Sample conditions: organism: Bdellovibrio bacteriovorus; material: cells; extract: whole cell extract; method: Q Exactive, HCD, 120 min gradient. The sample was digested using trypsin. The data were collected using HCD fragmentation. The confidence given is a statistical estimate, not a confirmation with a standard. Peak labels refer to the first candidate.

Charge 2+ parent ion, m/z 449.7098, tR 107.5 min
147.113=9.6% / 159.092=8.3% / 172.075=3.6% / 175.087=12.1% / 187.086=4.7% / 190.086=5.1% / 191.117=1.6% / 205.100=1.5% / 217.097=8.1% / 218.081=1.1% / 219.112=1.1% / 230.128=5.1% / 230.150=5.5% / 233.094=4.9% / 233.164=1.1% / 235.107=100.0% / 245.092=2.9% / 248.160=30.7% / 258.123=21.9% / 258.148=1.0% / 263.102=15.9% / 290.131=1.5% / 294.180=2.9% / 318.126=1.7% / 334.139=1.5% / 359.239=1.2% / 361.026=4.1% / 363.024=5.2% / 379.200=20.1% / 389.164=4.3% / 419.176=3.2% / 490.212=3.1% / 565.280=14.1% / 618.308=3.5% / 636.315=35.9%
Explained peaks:
y1: 147.113
y2: 248.160
y3: 379.200
y4: 565.280
y5: 636.315
b2: 263.102
b3: 334.139
y2-H2O: 230.150
y5-H2O: 618.308
b2-H2O: 245.092
a2: 235.107
internal FA-CO: 191.117
internal MT-CO: 205.100
internal FA: 219.112
internal AW-CO: 230.128
internal MT: 233.094
internal AW: 258.123
internal WM-CO: 290.131
internal WM: 318.126
internal AWM: 389.164
internal WMT: 419.176
internal AWMT: 490.212
imm W: 159.092
Peptide candidates: {"DFAWMTK": "99%"}
Theoretical neutral mass: 897.4055 Da | Share of listed intensity explained: 86% | Source protein: Aminomethyltransferase (gcvT, Q6MQ03) | Neutral mass: 897.405 Da